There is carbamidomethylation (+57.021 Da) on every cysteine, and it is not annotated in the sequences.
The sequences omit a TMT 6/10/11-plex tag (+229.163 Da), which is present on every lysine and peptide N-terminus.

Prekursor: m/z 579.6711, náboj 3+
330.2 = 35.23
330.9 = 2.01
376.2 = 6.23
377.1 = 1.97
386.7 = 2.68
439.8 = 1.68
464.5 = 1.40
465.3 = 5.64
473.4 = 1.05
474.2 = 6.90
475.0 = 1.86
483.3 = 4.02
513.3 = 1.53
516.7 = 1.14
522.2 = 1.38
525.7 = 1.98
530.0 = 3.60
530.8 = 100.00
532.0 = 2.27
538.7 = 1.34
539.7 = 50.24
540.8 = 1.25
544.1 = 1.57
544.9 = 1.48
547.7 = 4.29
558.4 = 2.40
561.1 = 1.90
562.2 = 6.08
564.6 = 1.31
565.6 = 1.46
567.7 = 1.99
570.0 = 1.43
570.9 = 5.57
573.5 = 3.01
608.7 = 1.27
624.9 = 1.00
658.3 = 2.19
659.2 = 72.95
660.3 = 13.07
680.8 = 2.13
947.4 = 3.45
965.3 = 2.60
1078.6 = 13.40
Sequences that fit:
1. DGYVLTSLPWK - firm, 99%
Mods: only the fixed ones | Precursor error: +0.0 ppm | Intensity explained: 84% | Bond coverage: 4 of 10 | Protein match: Protein FAM171B (Fam171b, Q14CH0) | Taxon: Mus musculus | Precursor neutral mass: 1735.991 Da | Order taken from the database: D1-S7
Fragment assignments:
mz,ion
530.8,b8-H2O^2
659.2,y3
539.7,b8^2
330.2,y3^2
1078.6,b8
660.3,y3 M+1
474.2,b7-H2O^2
376.2,y1
562.2,y2
483.3,b7^2
947.4,b7-H2O
386.7,y4^2
965.3,b7
377.1,y1 M+1

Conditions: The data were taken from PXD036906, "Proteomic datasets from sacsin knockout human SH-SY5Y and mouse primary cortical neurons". Organism: Mus musculus. Enzymatic digestion was performed using trypsin. Fragmentation method: CID. Low-resolution MS/MS; allow 0.5 m/z on fragment masses.